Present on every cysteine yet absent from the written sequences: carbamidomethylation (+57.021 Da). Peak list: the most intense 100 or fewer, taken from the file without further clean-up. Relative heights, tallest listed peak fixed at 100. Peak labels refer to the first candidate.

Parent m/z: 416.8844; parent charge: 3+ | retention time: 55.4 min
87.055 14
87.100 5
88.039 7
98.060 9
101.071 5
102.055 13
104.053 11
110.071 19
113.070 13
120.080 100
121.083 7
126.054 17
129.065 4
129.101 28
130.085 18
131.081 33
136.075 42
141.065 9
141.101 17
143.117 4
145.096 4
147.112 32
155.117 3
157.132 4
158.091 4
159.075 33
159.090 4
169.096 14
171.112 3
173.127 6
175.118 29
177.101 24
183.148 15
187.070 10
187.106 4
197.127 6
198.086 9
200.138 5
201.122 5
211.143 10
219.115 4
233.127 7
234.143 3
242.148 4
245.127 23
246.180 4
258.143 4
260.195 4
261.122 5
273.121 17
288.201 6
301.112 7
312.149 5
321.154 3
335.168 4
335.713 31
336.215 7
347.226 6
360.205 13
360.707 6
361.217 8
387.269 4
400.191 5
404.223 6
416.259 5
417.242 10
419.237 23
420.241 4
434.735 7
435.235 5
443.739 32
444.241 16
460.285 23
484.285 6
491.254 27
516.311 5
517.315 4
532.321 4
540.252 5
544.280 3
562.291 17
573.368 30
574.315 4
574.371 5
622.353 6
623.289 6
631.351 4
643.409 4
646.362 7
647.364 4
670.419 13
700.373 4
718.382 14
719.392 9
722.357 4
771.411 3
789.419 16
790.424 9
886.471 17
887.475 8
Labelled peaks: 147.11 y1 +K, 246.18 y2 +V, 347.23 y3 +T, 484.29 y4 +H, 631.35 y5 +F, 718.38 y6 +S, 789.42 y7 +A, 886.47 y8 +P, 443.74 y8++, 159.08 b2 +AS, 129.10 y1-H2O, 130.09 y1-NH3, 700.37 y6-H2O, 771.41 y7-H2O, 434.74 y8-H2O++, 141.07 b2-H2O, 198.09 b3-H2O, 131.08 a2, 540.25 int PASFH, 110.07 immonium H, 120.08 immonium F, 121.08 immonium F isotope, 435.24 y8-H2O++ isotope, 444.24 y8++ isotope, 719.39 y6 isotope, 790.42 y7 isotope, 887.48 y8 isotope
Top candidate: ASGFPASFHTVK (confidence 99%)
Formula: C58H85N15O16; Mass error: +1.2 ppm; Cleavages seen: 9 of 11; Observed mass: 1247.631 Da; Order taken from the database: A1-S2, G3-F4

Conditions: Organism of origin: Sparus aurata. Conditions of this sample: material: skin mucus; treatment: repeated net-handling. Protease: trypsin. Instrument of acquisition: Q Exactive.